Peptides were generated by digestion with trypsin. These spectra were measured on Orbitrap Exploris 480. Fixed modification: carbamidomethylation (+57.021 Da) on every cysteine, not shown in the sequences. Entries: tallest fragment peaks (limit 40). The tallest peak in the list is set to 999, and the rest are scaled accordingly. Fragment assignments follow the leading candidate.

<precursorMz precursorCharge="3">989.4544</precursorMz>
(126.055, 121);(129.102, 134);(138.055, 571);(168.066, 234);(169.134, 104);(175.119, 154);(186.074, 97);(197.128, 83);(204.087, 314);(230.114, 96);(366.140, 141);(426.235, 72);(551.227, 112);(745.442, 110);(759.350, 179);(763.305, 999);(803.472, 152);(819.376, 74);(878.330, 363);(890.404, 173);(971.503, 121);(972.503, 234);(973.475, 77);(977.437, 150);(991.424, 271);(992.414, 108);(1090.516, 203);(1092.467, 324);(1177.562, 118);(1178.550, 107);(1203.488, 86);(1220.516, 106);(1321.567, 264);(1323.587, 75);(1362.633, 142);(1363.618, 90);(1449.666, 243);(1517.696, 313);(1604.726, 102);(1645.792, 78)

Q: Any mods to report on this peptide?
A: No, there is none to report.

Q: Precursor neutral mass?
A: 2965.341 Da, obtained as 3 × (m/z − 1.00728).

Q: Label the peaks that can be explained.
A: 551.227 [y4], 763.305 [y6], 878.330 [y7], 991.424 [y8], 1092.467 [y9], 1220.516 [y10], 1321.567 [y11], 1517.696 [y13], 759.350 [y13^2], 1604.726 [y14], 819.376 [b8], 890.404 [b9], 977.437 [b10], 1090.516 [b11], 1177.562 [b12], 1362.633 [b14], 1449.666 [b15], 1645.792 [b17], 1203.488 [y10-NH3], 426.235 [b5-NH3], 169.134 [internal PV-CO], 197.128 [internal PV], 230.114 [internal TQ]

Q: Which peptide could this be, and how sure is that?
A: KAGSVSCEASLSGQSPVTQTLDPDRCSE (high, 99%)

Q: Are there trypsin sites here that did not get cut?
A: The sequence shows 2: after K1 and R25.